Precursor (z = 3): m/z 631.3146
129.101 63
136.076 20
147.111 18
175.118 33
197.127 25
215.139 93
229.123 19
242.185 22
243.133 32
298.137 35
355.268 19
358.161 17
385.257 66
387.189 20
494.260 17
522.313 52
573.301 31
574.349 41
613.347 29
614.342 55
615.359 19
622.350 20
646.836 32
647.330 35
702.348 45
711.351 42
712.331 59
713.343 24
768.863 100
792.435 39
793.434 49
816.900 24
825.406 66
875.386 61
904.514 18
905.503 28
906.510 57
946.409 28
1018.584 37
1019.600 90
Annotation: 175.118 is y(1), 385.257 is y(3), 522.313 is y(4), 573.301 is y(9)++, 646.836 is y(10)++, 711.351 is y(11)++, 768.863 is y(12)++, 825.406 is y(13)++, 243.133 is b(2), 702.348 is y(11)-H2O++, 816.900 is y(13)-NH3++, 215.139 is a(2), 358.161 is internal-LDE
Best candidate: EILDEFDENHKHPIR (0.99)
Mods: none
Chemical formula: C83H126N24O27
Calculated monoisotopic mass: 1890.9224 Da
Precursor mass error: -0.2 ppm
Explained intensity: 40%
Bond coverage: 8 of 14
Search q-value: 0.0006
Neutral mass: 1890.922 Da

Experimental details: Conditions of this sample: organism: Saccharomyces cerevisiae. Digestion was done with trypsin. The fragments were produced by HCD.